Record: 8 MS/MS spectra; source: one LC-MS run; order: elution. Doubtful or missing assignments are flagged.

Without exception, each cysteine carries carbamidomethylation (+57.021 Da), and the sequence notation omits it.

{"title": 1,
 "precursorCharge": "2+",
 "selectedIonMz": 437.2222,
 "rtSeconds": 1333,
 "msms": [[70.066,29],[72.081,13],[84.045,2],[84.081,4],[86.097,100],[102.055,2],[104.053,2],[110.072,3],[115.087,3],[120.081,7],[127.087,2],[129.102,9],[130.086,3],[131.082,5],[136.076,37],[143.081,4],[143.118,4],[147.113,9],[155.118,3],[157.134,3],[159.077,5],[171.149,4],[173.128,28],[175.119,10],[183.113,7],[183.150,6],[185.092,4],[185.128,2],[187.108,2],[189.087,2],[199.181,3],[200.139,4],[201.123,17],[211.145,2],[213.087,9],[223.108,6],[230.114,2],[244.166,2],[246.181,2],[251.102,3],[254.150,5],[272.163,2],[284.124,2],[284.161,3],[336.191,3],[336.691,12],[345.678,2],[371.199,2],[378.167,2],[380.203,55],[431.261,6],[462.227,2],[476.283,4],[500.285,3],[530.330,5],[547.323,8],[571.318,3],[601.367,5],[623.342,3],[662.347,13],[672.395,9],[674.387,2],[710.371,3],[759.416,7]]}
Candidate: YSVDYVK (0.50)
Peaks accounted for: imm. V = 72.081; imm. K-NH3 = 84.081; y1-H2O = 129.102; y1-NH3 = 130.086; imm. Y = 136.076; y1 = 147.113; a2 = 223.108; y2 = 246.181; b2 = 251.102; y5 = 623.342; y6 = 710.371

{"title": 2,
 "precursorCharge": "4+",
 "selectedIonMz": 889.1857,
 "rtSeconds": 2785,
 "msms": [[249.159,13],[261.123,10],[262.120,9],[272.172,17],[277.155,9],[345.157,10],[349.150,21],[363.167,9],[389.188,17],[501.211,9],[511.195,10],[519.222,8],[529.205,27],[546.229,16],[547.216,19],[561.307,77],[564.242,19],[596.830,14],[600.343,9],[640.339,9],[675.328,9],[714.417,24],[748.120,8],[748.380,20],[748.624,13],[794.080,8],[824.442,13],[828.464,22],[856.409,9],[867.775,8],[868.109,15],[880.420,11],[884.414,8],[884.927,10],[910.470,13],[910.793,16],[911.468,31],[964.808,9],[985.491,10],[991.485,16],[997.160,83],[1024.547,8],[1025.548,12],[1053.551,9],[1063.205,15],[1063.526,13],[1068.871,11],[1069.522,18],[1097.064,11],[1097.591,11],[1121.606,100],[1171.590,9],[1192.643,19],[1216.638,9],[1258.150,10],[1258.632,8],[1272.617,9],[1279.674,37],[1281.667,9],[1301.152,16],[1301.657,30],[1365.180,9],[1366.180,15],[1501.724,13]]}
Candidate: SNFGGTPYQSSSFSGPKPFSNVSAPLSSHNTLPR via the M+1 peak (0.90)
Matched intensity: 62%
Peaks accounted for: internal PY = 261.123; internal NF = 262.120; y2 = 272.172; b3 = 349.150; internal FGGT = 363.167; b6-H2O = 546.229; b6-NH3 = 547.216; y10++ = 561.307; b6 = 564.242; y11++ = 596.830; y5 = 600.343; y12++ = 640.339; y7 = 824.442; y25+++ = 867.775; y25+++ 13C = 868.109; prec-H2O++++ = 884.414; y26+++ = 910.470; y8 = 911.468; y27+++ = 964.808; y28+++ = 997.160; y9 = 1024.547; y9 13C = 1025.548; y20++ = 1053.551; y31+++ = 1068.871; y21++ = 1097.064; y10 = 1121.606; y11 = 1192.643; y12 = 1279.674; y25++ = 1301.152; y25++ 13C = 1301.657; y26++ = 1365.180

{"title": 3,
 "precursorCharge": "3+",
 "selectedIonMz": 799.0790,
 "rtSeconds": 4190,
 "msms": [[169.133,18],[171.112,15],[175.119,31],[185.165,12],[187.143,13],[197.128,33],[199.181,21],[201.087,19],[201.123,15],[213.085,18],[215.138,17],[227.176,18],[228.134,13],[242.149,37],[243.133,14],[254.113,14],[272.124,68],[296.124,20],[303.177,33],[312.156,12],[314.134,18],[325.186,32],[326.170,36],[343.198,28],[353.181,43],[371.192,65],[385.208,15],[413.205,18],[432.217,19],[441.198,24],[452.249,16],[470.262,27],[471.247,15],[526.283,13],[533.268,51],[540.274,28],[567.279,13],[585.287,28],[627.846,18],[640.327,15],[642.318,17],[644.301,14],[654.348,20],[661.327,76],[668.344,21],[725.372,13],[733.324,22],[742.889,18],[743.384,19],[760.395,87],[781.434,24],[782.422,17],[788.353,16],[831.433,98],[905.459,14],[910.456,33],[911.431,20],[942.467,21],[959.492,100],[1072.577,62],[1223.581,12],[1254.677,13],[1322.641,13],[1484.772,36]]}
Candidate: EAAVVDPVEPDTVLQAVQTEGAR via the M+1 peak (0.99)
Matched intensity: 80%
Peaks accounted for: internal PV-CO = 169.133; internal AV = 171.112; y1 = 175.119; internal PV = 197.128; b2 = 201.087; internal TV = 201.123; internal DP = 213.085; internal VQ = 228.134; internal LQ = 242.149; b3-H2O = 254.113; b3 = 272.124; internal PDT-H2O = 296.124; y3 = 303.177; internal VDP = 312.156; internal PDT = 314.134; internal PVE = 326.170; a4 = 343.198; b4-H2O = 353.181; b4 = 371.192; internal AVVD = 385.208; internal PDTV = 413.205; y4 = 432.217; internal DPVE = 441.198; b5-H2O = 452.249; b5 = 470.262; y9-H2O++ = 471.247; internal PDTVL = 526.283; y5 = 533.268; b6-H2O = 567.279; b6 = 585.287; y12-H2O++ = 627.846; y6-NH3 = 644.301; internal PDTVLQ = 654.348; y6 = 661.327; y14++ = 742.889; y7 = 760.395; y8 = 831.433; b9 = 910.456; y9-NH3 = 942.467; y9 = 959.492; y10 = 1072.577; b12 = 1223.581; y12-H2O = 1254.677; b13 = 1322.641; y14 = 1484.772

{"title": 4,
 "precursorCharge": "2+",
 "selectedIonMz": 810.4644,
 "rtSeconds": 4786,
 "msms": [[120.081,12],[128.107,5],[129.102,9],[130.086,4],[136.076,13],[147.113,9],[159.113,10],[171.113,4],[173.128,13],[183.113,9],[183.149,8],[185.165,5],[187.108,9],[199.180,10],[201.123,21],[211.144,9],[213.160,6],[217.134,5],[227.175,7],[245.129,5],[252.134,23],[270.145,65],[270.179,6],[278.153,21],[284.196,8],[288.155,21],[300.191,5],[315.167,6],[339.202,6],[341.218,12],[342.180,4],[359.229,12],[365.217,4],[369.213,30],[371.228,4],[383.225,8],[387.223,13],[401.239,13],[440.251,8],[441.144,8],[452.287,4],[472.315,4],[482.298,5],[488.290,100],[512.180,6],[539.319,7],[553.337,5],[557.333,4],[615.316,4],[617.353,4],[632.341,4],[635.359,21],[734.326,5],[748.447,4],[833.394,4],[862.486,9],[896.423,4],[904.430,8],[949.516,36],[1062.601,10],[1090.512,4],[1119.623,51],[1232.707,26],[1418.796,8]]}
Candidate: VTSVLGISNLFPIMK via the M+1 peak (0.99)
Matched intensity: 79%
Peaks accounted for: imm. F = 120.081; y1-H2O = 129.102; y1-NH3 = 130.086; y1 = 147.113; internal SV-CO = 159.113; internal LG = 171.113; a2 = 173.128; b2-H2O = 183.113; internal PI-CO = 183.149; internal VL-CO = 185.165; internal SV = 187.108; b2 = 201.123; internal PI = 211.144; internal VL = 213.160; internal FP-CO = 217.134; internal FP = 245.129; b3-H2O = 270.145; internal VLG = 270.179; y2 = 278.153; internal LGI = 284.196; b3 = 288.155; internal SVL = 300.191; internal ISN = 315.167; a4 = 359.229; b4-H2O = 369.213; internal LGIS = 371.228; b4 = 387.223; internal TSVL = 401.239; b5-H2O = 482.298; y4 = 488.290; b6-H2O = 539.319; b6 = 557.333; y5 = 635.359; y6 = 748.447; y7 = 862.486; y8 = 949.516; y9 = 1062.601; y10 = 1119.623; y11 = 1232.707; y13 = 1418.796

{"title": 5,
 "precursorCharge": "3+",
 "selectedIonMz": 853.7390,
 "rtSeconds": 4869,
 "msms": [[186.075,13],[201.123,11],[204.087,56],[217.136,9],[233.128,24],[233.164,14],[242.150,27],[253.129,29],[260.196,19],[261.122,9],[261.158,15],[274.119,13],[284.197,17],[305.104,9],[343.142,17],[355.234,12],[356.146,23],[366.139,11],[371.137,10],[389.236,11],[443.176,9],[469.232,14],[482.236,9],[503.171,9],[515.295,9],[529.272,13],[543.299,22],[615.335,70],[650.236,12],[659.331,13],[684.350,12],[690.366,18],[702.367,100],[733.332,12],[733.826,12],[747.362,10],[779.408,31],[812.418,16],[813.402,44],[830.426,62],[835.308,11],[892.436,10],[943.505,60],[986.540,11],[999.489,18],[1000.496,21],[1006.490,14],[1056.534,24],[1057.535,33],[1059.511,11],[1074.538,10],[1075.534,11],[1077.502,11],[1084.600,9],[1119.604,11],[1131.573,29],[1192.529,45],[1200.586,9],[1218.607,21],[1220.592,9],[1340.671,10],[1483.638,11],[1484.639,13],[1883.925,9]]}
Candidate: LGLAGMFSNDADFSGMLQSPEELK via the M+2 peak (0.99)
Matched intensity: 60%
Peaks accounted for: internal LQ = 242.150; y2 = 260.196; b3 = 284.197; b4 = 355.234; internal PEE = 356.146; y3 = 389.236; internal SPEE = 443.176; internal PEEL = 469.232; y9-NH3++ = 529.272; b6 = 543.299; y5 = 615.335; y6-H2O = 684.350; b7 = 690.366; y6 = 702.367; y7-H2O = 812.418; y7-NH3 = 813.402; y7 = 830.426; y8 = 943.505; y9-H2O = 1056.534; y9-NH3 = 1057.535; y9 = 1074.538; y9 13C = 1075.534; b11 = 1077.502; y10 = 1131.573; b12 = 1192.529; y11-H2O = 1200.586; y11 = 1218.607; b15 = 1483.638; b15 13C = 1484.639

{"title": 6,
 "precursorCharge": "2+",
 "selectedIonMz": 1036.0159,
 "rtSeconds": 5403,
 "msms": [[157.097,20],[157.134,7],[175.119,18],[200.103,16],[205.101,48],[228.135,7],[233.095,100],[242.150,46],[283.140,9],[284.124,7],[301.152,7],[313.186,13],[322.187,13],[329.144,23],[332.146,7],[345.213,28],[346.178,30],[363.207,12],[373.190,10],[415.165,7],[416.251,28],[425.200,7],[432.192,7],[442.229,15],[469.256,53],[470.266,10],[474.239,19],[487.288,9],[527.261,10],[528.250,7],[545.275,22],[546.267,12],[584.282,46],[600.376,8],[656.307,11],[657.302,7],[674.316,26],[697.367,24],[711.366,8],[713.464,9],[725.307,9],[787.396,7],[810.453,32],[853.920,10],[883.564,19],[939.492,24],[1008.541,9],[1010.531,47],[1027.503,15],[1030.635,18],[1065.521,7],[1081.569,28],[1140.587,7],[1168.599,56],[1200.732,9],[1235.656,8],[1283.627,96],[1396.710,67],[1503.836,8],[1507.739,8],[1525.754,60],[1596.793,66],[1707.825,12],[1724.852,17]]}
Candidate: TMIQAEIDSAAELIDFFR via the M+1 peak (0.99)
Matched intensity: 77%
Peaks accounted for: y1 = 175.119; internal QA = 200.103; a2 = 205.101; b2 = 233.095; internal IQ = 242.150; internal IQA = 313.186; y2 = 322.187; internal QAE = 329.144; b3 = 346.178; internal MIQ = 373.190; internal IQAE = 442.229; y3 = 469.256; b4 = 474.239; b5-H2O = 527.261; b5-NH3 = 528.250; b5 = 545.275; y4 = 584.282; b6-H2O = 656.307; b6 = 674.316; y5 = 697.367; b7 = 787.396; y6 = 810.453; y15-H2O++ = 853.920; y7 = 939.492; y8 = 1010.531; y9 = 1081.569; y10 = 1168.599; y11 = 1283.627; y12 = 1396.710; y13-H2O = 1507.739; y13 = 1525.754; y14 = 1596.793; y15-NH3 = 1707.825; y15 = 1724.852

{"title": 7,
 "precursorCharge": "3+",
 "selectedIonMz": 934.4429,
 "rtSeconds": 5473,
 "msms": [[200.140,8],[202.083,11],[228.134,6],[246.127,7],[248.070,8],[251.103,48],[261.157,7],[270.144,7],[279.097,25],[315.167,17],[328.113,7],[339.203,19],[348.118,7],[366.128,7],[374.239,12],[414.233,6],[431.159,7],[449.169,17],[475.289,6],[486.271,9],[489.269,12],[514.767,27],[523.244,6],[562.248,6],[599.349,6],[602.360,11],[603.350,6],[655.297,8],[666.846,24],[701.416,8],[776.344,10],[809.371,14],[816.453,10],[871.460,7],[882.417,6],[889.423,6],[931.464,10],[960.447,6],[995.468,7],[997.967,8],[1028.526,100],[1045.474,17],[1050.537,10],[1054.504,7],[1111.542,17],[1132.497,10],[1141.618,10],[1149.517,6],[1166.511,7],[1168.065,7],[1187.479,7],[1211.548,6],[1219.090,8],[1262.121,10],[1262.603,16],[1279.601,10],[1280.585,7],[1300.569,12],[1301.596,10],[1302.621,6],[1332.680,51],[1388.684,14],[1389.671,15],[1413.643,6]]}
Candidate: DYSTLNLDENLLSCLPDDVLDNIK plus a sodium ion in place of a proton (+21.982 Da), site not determined (0.90)
Peaks accounted for: internal LN-CO = 200.140; internal LN = 228.134; internal SC = 248.070; a2 = 251.103; b2 = 279.097; internal PDD = 328.113; b3-H2O = 348.118; b3 = 366.128; y3 = 374.239; b4-H2O = 449.169; y4 = 489.269; y9++ = 514.767; b5-H2O = 562.248; y5 = 602.360; internal PDDVLD = 655.297; y6 = 701.416; y7 = 816.453; y8 = 931.464; y17++ = 997.967; y9 = 1028.526; y18++ = 1054.504; y19++ = 1111.542; y10 = 1141.618; y20++ = 1168.065; b10 = 1187.479; y22++ = 1262.121; b11 = 1300.569; y12 = 1388.684; b12 = 1413.643

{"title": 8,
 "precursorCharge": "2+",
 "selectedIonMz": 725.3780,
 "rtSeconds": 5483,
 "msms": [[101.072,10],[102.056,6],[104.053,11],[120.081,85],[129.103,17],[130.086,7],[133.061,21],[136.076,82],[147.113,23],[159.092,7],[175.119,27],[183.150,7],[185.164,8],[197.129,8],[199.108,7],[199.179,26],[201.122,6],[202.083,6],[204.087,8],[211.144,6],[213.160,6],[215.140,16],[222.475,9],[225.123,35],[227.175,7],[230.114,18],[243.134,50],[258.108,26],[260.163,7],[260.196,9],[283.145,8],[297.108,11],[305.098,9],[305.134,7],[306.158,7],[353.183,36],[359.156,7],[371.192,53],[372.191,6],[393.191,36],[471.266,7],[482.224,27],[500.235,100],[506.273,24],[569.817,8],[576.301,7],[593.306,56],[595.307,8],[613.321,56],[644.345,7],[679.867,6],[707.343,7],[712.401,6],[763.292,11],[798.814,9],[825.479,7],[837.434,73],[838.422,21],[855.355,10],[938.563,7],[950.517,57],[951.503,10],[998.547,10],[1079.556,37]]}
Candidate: (fo)-LTQELLMSLSMR (0.80) / LT(fo)QELLMSLSMR (0.10)
Peaks accounted for, taking the likeliest candidate: imm. Q = 101.072; imm. E = 102.056; imm. M = 104.053; y1 = 175.119; internal LL-CO = 199.179; internal SL = 201.122; a2 = 215.140; b2-H2O = 225.123; internal LL = 227.175; internal TQ = 230.114; b2 = 243.134; internal QE = 258.108; y2 = 306.158; b3-H2O = 353.183; internal TQE = 359.156; b3 = 371.192; y3 = 393.191; b4-H2O = 482.224; b4 = 500.235; y4 = 506.273; y5 = 593.306; b5-H2O = 595.307; b5 = 613.321; y7 = 837.434; y8 = 950.517; y9 = 1079.556

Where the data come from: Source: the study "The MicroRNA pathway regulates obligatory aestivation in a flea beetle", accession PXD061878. Source species: Psylliodes chrysocephalus. Sample conditions: material: whole body, adult females (pool of 4). Digestion was done with trypsin. The spectra come from Q Exactive, and fragmentation was by HCD.